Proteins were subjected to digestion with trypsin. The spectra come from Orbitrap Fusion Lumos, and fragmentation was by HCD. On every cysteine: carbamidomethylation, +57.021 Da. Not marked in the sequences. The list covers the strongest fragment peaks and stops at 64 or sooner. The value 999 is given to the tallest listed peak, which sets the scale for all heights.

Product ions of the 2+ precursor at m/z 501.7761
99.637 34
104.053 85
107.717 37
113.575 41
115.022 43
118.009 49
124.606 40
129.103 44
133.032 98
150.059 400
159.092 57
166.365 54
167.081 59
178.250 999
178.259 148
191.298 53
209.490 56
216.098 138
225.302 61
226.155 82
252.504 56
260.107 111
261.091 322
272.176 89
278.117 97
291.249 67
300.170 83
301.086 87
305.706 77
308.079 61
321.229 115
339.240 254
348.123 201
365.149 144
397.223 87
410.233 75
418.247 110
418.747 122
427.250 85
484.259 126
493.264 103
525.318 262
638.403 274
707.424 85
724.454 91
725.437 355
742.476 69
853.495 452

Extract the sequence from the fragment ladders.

Converting the precursor at m/z 501.7761 (2+) to neutral mass gives 1001.538 Da.

y series (read from the C-terminus; start 19.018, water plus a proton):
y1 150.059: +131.041 = M
y2 278.117: +128.058 = Q
y3 365.149: +87.032 = S
Going from the last y ion to the whole peptide (MH+): 637.40 = a gap, not read here

b ladder (N-terminus first), start = proton (1.007):
b2 226.155: +225.148 = a gap (could be K + P, in either order)
b3 339.240: +113.085 = L/I
b4 525.318: +186.078 = W
b5 638.403: +113.085 = L/I
b6 725.437: +87.034 = S
b7 853.495: +128.058 = Q
Step from the final b ion to the whole peptide (MH+ - H2O): 131.04 = M

Result: {225.148}LWLSQM, incomplete where a mass is shown. I and L are not distinguished.

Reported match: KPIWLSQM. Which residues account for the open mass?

225.148 = KP (calculated 225.148)
Peptide mass: 1001.537 Da (calculated).

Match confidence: very high
Assignments: immonium M = 104.053; y1 = 150.059; immonium W = 159.092; int. SQ = 216.098; b2 = 226.155; y2-H2O = 260.107; y2-NH3 = 261.091; int. IW-CO = 272.176; y2 = 278.117; int. IW = 300.170; b3-H2O = 321.229; b3 = 339.240; y3-NH3 = 348.123; y3 = 365.149; int. PIW = 397.223; b7-H2O(2+) = 418.247; b7(2+) = 427.250; p-NH3(2+) = 493.264; b4 = 525.318; b5 = 638.403; b6-H2O = 707.424; b6 = 725.437; b7 = 853.495